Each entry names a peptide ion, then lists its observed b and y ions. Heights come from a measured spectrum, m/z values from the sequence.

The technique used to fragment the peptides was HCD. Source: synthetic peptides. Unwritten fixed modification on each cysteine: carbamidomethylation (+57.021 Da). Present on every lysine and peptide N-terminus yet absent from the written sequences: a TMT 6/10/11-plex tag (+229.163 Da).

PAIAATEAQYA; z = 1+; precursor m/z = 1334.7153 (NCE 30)
253.118	3	y2
381.177	2	y3
398.260	19	b2
452.214	2	y4
511.344	68	b3
582.381	98	b4
653.418	84	b5
682.304	2	y6
754.466	54	b6
883.509	100	b7
954.546	73	b8
1082.604	72	b9
1245.668	25	b10

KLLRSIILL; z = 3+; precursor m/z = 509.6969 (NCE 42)
132.102	35	y1
245.186	28	y2
294.218	11	b1²⁺
350.760	11	b2²⁺
407.302	24	b3²⁺
485.352	30	b4²⁺
528.868	56	b5²⁺
585.410	100	b6²⁺
641.952	63	b7²⁺
698.494	9	b8²⁺
827.571	7	y7
940.655	9	y8

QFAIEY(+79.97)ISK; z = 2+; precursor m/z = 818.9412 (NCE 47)
358.229	100	b1
376.276	20	y1
463.308	22	y2
505.297	48	b2
576.334	39	b3
689.418	12	b4
818.461	12	b5
1061.491	2	b6

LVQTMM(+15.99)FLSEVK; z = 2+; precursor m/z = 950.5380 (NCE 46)
343.254	100	b1
376.276	51	y1
442.323	51	b2
475.344	22	y2
570.381	40	b3
604.387	8	y3
671.429	26	b4
691.419	13	y4
802.469	14	b5
804.503	6	y5
951.571	3	y6

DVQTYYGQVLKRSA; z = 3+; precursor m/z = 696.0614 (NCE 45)
333.188	8	y3
345.197	100	b1
345.727	1	y4²⁺
444.266	41	b2
451.803	2	y6²⁺
515.832	2	y7²⁺
572.324	54	b3
625.875	3	y9²⁺
673.372	40	b4
690.446	2	y4
707.406	3	y10²⁺
757.930	2	y11²⁺
803.530	6	y5
821.959	2	y12²⁺
836.435	18	b5
871.494	2	y13²⁺
902.598	3	y6
999.498	5	b6
1030.657	3	y7
1056.520	4	b7
1087.678	11	y8
1184.578	4	b8
1250.742	7	y9
1413.805	5	y10
1514.853	4	y11

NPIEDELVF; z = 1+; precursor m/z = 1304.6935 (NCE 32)
344.213	60	b1
441.266	14	b2
554.350	27	b3
683.393	27	b4
798.419	68	b5
927.462	100	b6
961.488	4	y8
1040.546	90	b7
1139.615	56	b8